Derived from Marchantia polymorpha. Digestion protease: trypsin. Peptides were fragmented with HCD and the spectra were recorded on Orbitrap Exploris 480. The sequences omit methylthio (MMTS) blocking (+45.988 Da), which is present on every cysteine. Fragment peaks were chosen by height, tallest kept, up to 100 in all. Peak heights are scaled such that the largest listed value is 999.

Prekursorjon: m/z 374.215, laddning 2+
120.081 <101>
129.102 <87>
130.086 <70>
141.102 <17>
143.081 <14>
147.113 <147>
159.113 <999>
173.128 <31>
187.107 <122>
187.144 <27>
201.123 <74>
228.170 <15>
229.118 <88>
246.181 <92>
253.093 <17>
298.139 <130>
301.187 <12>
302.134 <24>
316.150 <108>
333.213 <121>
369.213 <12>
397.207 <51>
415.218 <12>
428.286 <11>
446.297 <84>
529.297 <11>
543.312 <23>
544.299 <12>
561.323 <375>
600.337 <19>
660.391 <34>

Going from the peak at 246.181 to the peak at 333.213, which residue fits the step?
The gap comes to 87.032. The residue that fits is serine (S), residue mass 87.032.

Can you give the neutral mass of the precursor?
The neutral mass is 746.415 Da, from (m/z − 1.00728) × 2.

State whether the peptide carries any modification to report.
No reportable modification.

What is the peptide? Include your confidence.
SVDLSVK, probability 99%

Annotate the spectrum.
129.102 y1-H2O, 130.086 y1-NH3, 147.113 y1, 159.113 a2, 173.128 internal-LS-CO, 187.107 b2, 201.123 internal-LS, 228.170 y2-H2O, 229.118 internal-DL, 246.181 y2, 298.139 internal-DLS-H2O, 302.134 b3, 316.150 internal-DLS, 333.213 y3, 397.207 b4-H2O, 415.218 b4, 428.286 y4-H2O, 446.297 y4, 543.312 y5-H2O, 544.299 y5-NH3, 561.323 y5, 660.391 y6

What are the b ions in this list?
b2, b3 and b4.

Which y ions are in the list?
y1, y2, y3, y4, y5 and y6.

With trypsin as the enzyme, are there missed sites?
Zero.